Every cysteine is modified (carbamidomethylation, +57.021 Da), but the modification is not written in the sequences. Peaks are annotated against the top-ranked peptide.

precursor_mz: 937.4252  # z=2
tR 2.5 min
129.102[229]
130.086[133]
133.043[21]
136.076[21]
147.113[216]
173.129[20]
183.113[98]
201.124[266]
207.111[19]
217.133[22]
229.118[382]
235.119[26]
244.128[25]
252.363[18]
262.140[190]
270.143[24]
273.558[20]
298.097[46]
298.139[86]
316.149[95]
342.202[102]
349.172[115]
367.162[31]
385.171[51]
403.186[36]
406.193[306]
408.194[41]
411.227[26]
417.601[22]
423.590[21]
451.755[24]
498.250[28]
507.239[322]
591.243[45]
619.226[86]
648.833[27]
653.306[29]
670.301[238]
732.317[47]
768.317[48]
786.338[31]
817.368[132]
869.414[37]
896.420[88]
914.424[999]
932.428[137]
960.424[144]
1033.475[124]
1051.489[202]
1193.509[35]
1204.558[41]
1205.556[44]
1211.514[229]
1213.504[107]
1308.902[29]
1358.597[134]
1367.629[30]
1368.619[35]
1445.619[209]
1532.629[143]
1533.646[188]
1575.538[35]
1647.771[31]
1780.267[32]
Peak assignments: 129.102 [y(1)-H2O]; 130.086 [y(1)-NH3]; 133.043 [imm. C(cam)]; 136.076 [imm. Y]; 147.113 [y(1)]; 201.124 [a(2)]; 229.118 [b(2)]; 235.119 [internal HP]; 244.128 [y(2)-H2O]; 262.140 [y(2)]; 298.097 [internal CH]; 298.139 [internal DIS-H2O]; 316.149 [internal DIS]; 342.202 [b(3)]; 349.172 [y(3)]; 406.193 [y(4)]; 408.194 [internal PFY]; 411.227 [b(4)-H2O]; 498.250 [b(5)-H2O]; 507.239 [y(5)]; 670.301 [y(6)]; 817.368 [y(7)]; 896.420 [y(8)-H2O]; 914.424 [y(8)]; 932.428 [a(8)]; 960.424 [b(8)]; 1033.475 [y(9)-H2O]; 1051.489 [y(9)]; 1193.509 [y(10)-H2O]; 1204.558 [b(10)]; 1205.556 [b(10) isotope]; 1211.514 [y(10)]; 1358.597 [y(11)]; 1367.629 [b(11)]; 1445.619 [y(12)]; 1532.629 [y(13)]
Call: IDISSFCHPFYTGSDK (near certain)
Modified residues: only the fixed ones
Molecular formula: C84H120N20O27S
Error: +0.3 ppm
Explained intensity: 82%
Cleavages seen: 14 of 15
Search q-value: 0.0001
Taxon: Helicobacter pylori
Precursor neutral mass: 1872.836 Da

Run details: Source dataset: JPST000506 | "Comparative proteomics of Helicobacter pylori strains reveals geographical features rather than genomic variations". Recorded for this sample: organism: Helicobacter pylori. Proteins were digested with trypsin.